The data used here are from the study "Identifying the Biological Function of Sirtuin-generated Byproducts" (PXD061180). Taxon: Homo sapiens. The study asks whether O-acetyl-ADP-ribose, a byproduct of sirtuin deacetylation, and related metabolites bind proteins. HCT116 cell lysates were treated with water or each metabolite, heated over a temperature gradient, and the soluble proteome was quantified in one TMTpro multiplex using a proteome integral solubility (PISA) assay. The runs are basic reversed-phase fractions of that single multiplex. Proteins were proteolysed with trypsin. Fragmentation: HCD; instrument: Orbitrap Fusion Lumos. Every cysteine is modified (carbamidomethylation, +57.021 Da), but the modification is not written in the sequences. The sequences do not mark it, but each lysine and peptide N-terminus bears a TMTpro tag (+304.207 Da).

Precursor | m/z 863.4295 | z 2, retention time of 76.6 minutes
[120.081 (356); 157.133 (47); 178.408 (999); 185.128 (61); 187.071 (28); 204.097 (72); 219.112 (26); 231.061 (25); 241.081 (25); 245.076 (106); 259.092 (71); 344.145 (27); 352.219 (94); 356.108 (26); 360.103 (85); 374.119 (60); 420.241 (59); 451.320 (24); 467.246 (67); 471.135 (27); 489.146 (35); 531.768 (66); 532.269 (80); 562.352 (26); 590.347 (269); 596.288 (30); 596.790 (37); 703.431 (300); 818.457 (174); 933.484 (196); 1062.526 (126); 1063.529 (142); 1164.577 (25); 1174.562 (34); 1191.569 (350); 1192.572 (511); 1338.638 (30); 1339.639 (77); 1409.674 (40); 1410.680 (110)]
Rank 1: DGLLDDEEFALAN
Match confidence: 99%
PTMs: only the fixed ones
Intensity explained: 66%
Cleavages seen: 10 of 12
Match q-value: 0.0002
Organism: Homo sapiens
Order not shown by the fragments: G2-L3, A12-N13
Peak assignments: 120.081 -> imm(F), 157.133 -> int(AL-CO), 185.128 -> int(AL), 187.071 -> y2-NH3, 204.097 -> y2, 219.112 -> int(FA), 231.061 -> int(DD), 241.081 -> int(EE-H2O), 245.076 -> int(DE), 259.092 -> int(EE), 344.145 -> int(LDD), 356.108 -> int(DEE-H2O), 360.103 -> int(DDE), 374.119 -> int(DEE), 420.241 -> b1, 489.146 -> int(DDEE), 562.352 -> a3, 590.347 -> b3, 703.431 -> b4, 818.457 -> b5, 933.484 -> b6, 1062.526 -> b7, 1063.529 -> b7 isotope, 1191.569 -> b8, 1192.572 -> b8 isotope, 1338.638 -> b9, 1409.674 -> b10